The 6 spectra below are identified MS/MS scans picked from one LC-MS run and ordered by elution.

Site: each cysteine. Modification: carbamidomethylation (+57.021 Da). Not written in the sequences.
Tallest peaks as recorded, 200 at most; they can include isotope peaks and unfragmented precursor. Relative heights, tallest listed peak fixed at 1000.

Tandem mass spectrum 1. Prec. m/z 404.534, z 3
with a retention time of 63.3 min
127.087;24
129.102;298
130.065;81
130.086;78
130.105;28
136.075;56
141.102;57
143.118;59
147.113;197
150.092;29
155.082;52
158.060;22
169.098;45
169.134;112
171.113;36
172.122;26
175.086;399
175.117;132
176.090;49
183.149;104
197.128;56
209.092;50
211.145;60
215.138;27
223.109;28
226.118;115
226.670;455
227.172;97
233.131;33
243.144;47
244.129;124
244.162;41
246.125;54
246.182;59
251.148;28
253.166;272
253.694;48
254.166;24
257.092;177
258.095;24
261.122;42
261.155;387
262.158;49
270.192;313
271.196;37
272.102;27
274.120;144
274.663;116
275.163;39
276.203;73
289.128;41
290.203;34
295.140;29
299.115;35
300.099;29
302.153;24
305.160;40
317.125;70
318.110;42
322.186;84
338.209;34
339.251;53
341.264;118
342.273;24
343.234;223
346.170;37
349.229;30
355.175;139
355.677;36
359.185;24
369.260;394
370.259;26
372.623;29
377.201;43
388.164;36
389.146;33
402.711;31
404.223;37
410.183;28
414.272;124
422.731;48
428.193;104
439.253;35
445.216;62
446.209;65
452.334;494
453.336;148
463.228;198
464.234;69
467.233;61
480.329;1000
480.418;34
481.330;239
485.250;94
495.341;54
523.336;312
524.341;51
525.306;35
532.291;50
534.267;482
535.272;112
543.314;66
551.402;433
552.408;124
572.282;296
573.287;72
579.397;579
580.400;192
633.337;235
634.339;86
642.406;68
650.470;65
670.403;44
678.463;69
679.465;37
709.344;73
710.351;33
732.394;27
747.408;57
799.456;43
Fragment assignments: y4 at 572.282; y5++ at 355.175; y1 at 175.117; y3 at 485.250; y2 at 322.186; y5 at 709.344; y4 iso1 at 573.287; y7-H2O++ at 467.233; imm Y at 136.075; b2-CH4SO at 197.128; b2 at 261.122; y2-NH3 at 305.160; y5-H2O++ at 346.170; y5++ iso1 at 355.677; b4-CH4SO at 439.253; y5 iso1 at 710.351; a2 at 233.131; y6-H2O++ at 402.711
Peptide: M(ox)LELHSYFR
Probability correct: 0.90
Modified residues: oxidation on M1; Order not fixed by the main ion series: M1-L2, E3-L4
Probable co-eluting peptide: RLVPGFEAPVK [z=3] - y1 at 147.113; y2 at 246.182; b2 at 270.192; y3 at 343.234; b3 at 369.260; y4 at 414.272; b5 at 523.336; y5 at 543.314; b6 at 670.403; y7 at 747.408

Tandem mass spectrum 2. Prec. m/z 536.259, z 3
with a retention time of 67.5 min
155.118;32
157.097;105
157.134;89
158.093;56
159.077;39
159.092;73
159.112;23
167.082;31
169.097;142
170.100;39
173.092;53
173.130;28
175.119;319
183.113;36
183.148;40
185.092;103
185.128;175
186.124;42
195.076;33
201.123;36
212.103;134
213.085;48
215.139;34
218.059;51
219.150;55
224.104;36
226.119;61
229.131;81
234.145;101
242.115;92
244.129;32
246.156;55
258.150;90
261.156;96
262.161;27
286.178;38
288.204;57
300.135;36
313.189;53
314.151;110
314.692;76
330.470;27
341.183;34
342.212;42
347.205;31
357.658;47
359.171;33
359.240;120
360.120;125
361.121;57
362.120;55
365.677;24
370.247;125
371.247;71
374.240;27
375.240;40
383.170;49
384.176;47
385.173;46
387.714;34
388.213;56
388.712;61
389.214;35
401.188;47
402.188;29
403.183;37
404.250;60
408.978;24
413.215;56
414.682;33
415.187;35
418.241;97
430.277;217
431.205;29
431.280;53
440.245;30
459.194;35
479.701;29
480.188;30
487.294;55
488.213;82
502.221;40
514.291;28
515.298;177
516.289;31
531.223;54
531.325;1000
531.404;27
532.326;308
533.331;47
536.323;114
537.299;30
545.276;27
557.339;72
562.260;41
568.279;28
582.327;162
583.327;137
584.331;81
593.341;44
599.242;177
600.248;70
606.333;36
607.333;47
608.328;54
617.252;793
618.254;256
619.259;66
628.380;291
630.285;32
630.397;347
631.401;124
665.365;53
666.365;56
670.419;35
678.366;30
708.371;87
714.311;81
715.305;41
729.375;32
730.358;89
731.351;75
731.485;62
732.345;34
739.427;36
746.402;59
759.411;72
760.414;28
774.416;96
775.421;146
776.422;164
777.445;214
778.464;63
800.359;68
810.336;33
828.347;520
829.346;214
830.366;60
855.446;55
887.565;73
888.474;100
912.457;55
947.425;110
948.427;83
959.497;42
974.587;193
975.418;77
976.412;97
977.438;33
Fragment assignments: y1 at 175.119; y5 at 515.298; b2 at 212.103; y4 at 418.241; y5++ at 258.150; imm W at 159.092; y1-NH3 at 158.093; b2-NH3 at 195.076; y3 at 347.205
Peptide: NPDLHWDDVPAATR
Probability correct: 0.85
Modified residues: none; Order not fixed by the main ion series: N1-P2, D3-V9, A12-T13

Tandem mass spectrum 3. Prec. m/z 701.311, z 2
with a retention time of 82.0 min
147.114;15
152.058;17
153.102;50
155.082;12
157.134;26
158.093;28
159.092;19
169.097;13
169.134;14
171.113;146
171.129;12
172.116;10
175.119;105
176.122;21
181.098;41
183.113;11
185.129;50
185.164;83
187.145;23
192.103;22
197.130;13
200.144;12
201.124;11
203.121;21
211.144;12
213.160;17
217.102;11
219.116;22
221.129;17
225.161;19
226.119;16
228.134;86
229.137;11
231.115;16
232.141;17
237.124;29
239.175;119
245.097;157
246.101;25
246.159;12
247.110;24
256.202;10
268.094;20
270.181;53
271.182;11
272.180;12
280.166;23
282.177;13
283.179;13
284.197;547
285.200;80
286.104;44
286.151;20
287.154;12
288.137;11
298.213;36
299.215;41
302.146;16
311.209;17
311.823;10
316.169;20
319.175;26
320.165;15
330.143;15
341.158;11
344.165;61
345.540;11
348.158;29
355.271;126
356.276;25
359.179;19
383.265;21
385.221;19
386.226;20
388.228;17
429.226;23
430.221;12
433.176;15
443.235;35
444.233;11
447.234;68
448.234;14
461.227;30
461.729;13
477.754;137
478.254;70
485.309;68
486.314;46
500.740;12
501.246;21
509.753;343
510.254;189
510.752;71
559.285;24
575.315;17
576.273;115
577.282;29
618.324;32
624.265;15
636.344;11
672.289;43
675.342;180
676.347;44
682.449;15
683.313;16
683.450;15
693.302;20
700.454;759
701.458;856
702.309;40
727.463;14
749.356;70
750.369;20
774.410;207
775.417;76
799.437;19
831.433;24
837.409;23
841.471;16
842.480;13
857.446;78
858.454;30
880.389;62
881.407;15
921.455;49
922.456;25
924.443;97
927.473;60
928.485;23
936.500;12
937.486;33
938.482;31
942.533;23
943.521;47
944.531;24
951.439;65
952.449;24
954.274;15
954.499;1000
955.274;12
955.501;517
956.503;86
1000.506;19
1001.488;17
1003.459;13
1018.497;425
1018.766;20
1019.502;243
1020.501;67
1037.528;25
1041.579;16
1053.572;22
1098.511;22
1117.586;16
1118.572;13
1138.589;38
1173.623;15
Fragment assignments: y1 at 175.119; y7 at 749.356; y9 at 951.439; y8 at 880.389; b3-H2O at 286.104; y6 at 618.324; y1-NH3 at 158.093; y9 iso1 at 952.449; y10 at 1098.511; y1 iso1 at 176.122; y4 at 388.228; b4-H2O at 433.176; y2 at 246.159
Peptide: DSTFAMMTEAAAR
Probability correct: 0.90
Modified residues: none; Order not fixed by the main ion series: D1-T3, T8-E9
Probable co-eluting peptide: YTTISFDEAISR [z=2] - y5 at 575.315; y7 at 837.409; y8 at 924.443; y9 at 1037.528

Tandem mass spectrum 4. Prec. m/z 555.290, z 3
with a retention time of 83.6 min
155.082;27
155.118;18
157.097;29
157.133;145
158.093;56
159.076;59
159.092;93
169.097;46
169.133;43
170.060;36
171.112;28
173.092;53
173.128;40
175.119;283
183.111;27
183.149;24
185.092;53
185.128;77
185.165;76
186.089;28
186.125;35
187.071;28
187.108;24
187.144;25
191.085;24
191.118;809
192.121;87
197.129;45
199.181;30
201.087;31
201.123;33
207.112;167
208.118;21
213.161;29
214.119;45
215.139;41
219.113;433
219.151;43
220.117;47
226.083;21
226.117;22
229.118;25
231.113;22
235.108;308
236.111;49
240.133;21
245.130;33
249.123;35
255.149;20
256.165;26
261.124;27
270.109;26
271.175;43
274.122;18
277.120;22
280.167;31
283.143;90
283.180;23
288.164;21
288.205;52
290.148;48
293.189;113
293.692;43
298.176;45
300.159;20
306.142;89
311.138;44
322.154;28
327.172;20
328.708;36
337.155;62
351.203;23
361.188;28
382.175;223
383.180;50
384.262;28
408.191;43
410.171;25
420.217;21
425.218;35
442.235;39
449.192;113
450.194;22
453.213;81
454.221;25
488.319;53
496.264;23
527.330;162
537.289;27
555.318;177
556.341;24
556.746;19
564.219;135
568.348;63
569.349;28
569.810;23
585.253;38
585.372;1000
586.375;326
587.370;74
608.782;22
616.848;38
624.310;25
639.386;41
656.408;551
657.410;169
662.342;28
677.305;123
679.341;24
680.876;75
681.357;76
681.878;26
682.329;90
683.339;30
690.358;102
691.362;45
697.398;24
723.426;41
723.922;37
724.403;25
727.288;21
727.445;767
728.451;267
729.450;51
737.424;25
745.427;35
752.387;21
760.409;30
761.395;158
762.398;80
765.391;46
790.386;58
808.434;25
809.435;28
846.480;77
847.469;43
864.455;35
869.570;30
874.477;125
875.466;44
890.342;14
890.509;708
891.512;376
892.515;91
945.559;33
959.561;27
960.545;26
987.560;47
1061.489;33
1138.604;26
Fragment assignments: y1 at 175.119; b7 at 761.395; y5 at 564.219; b8 at 874.477; y6 at 677.305; y4 at 449.192; b6 at 690.358; b7 iso1 at 762.398; a8 at 846.480; y7 at 790.386; y1-NH3 at 158.093; b9 at 987.560; b6 iso1 at 691.362; a9 at 959.561; y12++ at 624.310; y4 iso1 at 450.194
Peptide: RIFTGDALLIDGCGR
Probability correct: 0.90
Modified residues: only the fixed ones; Order not fixed by the main ion series: R1-F3, T4-D6, G12-G14
Probable co-eluting peptide: AFYAAPSLIR [z=2] - b2 at 219.113; y2 at 288.205; b3 at 382.175; b4 at 453.213; y4 at 488.319; y5 at 585.372; y6 at 656.408; y7 at 727.445; y8 at 890.509

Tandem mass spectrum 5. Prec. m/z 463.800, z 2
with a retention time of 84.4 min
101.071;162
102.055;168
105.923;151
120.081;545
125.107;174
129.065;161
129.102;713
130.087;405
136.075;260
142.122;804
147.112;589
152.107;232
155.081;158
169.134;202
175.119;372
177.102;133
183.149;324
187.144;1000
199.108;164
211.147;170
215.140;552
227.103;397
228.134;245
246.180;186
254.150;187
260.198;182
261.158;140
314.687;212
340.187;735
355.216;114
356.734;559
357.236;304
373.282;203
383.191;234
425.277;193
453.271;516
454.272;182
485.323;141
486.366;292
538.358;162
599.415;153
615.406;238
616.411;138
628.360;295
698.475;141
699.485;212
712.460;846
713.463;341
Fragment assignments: a2 at 187.144; y6 at 712.460; int. PEL at 340.187; y1-H2O at 129.102; y1 at 147.112; y6++ at 356.734; b2 at 215.140; int. PELL at 453.271; y1-NH3 at 130.087; y6 iso1 at 713.463; y6++ iso1 at 357.236; y4 at 486.366; y5 at 615.406; y3 at 373.282; y2 at 260.198; int. PELL iso1 at 454.272; imm E at 102.055; y5 iso1 at 616.411
Peptide: LTPELLLK
Probability correct: 0.99
Modified residues: none; Order not fixed by the main ion series: L1-T2

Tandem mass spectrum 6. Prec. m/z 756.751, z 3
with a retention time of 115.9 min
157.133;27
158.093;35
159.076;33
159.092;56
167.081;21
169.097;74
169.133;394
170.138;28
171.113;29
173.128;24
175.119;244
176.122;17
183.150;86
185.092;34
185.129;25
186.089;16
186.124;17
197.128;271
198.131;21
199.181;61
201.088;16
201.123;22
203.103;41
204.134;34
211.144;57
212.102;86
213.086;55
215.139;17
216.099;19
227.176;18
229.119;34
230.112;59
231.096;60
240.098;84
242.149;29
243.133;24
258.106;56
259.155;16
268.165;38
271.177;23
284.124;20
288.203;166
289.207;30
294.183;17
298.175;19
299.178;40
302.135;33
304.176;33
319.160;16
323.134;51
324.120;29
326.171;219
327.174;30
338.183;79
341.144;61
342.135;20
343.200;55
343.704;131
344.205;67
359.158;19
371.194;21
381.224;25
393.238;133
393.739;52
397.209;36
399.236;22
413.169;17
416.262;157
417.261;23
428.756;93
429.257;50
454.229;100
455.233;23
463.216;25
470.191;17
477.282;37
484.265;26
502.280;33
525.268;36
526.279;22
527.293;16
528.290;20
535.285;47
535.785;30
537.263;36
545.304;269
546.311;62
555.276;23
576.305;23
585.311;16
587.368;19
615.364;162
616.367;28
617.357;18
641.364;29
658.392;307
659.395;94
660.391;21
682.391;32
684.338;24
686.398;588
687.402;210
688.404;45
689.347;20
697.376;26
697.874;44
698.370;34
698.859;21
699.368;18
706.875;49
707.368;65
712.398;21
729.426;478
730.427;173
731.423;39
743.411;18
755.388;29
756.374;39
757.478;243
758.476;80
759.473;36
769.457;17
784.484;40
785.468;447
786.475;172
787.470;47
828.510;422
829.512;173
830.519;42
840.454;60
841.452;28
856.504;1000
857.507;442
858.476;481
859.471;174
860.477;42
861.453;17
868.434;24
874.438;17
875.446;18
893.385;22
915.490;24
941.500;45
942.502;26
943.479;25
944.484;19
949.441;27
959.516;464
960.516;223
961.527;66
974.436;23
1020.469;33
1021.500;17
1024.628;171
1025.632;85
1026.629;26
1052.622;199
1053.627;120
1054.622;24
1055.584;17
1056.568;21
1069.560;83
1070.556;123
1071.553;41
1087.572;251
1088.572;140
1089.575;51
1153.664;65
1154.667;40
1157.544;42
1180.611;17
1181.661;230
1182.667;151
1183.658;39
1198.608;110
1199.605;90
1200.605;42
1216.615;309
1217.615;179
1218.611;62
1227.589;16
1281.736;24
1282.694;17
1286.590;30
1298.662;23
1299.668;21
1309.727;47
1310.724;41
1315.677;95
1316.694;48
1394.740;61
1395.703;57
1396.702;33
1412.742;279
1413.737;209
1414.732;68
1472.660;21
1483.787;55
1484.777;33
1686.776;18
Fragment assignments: b8 at 856.504; b6 at 686.398; y7 at 858.476; y6 at 729.426; y8 at 959.516; b7 at 785.468; b8 iso1 at 857.507; a8 at 828.510; int. PV-CO at 169.133; y10 at 1216.615; y5 at 658.392; y12 at 1412.742; int. PV at 197.128; y4 at 545.304; y9 at 1087.572; y1 at 175.119; b11 at 1181.661; y8 iso1 at 960.516; int. PVE at 326.171; b6 iso1 at 687.402; y12 iso1 at 1413.737; b10 at 1052.622; y10 iso1 at 1217.615; y6 iso1 at 730.427; a8 iso1 at 829.512; b7 iso1 at 786.475; a10 at 1024.628; y2 at 288.203; b5 at 615.364; y3 at 416.262; b11 iso1 at 1182.667; y9 iso1 at 1088.572; b7++ at 393.238; b6++ at 343.704; y9-NH3 at 1070.556; b10 iso1 at 1053.627; y10-H2O at 1198.608; int. PVEQ at 454.229; y11 at 1315.677; y5 iso1 at 659.395; b8++ at 428.756; y10-H2O iso1 at 1199.605; int. QT-H2O at 212.102; a10 iso1 at 1025.632; int. EQ-H2O at 240.098; y9-H2O at 1069.560; int. AP at 169.097; y12 iso2 at 1414.732; b6++ iso1 at 344.205; y8 iso2 at 961.527; y10 iso2 at 1218.611; y4 iso1 at 546.311; y12-H2O at 1394.740; int. EQT-H2O at 341.144; int. TE at 231.096; y7-H2O at 840.454; int. QT at 230.112; y12-NH3 at 1395.703; int. EQ at 258.106; int. TE-H2O at 213.086; y13 at 1483.787; b7++ iso1 at 393.739; y9 iso2 at 1089.575; b8++ iso1 at 429.257; y12++ at 706.875; b12 at 1309.727; y9-H2O++ at 535.285; b6 iso2 at 688.404; y8-H2O at 941.500; y12-H2O++ at 697.874; a8 iso2 at 830.519; y10-H2O iso2 at 1200.605; b12 iso1 at 1310.724; y9-NH3 iso1 at 1071.553; int. TE-CO at 203.103; b5-H2O++ at 299.178; int. VAP at 268.165; b9++ at 477.282; int. APVE at 397.209; y1-NH3 at 158.093; y12-H2O++ iso1 at 698.370; int. VE at 229.119; b4 at 502.280; y12-NH3 iso1 at 1396.702; b2 at 304.176; int. TEA at 302.135; y9-H2O++ iso1 at 535.785; int. PVE iso1 at 327.174; y2 iso1 at 289.207; y5-NH3 at 641.364; int. QL at 242.149; int. AV at 171.113; y7-H2O iso1 at 841.452; b5 iso1 at 616.367; int. PV-CO iso1 at 170.138; int. LA-CO at 157.133; y8-H2O iso1 at 942.502; a10 iso2 at 1026.629; b4-H2O at 484.265; b13-NH3++ at 697.376; int. LA at 185.129; b10 iso2 at 1054.622; b4-NH3++ at 243.133; a12 at 1281.736; int. PVEQT at 555.276; int. PVEQ iso1 at 455.233; y2-NH3 at 271.177; y3 iso1 at 417.261; y11-NH3 at 1298.662; y3-NH3 at 399.236; int. VE-CO at 201.123; y11-NH3 iso1 at 1299.668; y19++ at 1056.568; int. PV iso1 at 198.131; y6-NH3 at 712.398; int. LEQ at 371.194; int. TEA-H2O at 284.124; a5 at 587.368; int. EQT at 359.158; int. TL at 215.139; y1 iso1 at 176.122; int. EA at 201.088; y4-H2O at 527.293
Peptide: RFPTLAVAPVEQTEALEQLR
Probability correct: 0.99
Modified residues: none; Order not fixed by the main ion series: P3-T4

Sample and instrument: This one is from Cupriavidus metallidurans CH34. Experimental condition: medium: Tris-buffered mineral salt medium with sodium gluconate. Proteins were cut into peptides with trypsin. Instrument used: Orbitrap Exploris 480. Fragmentation used: HCD.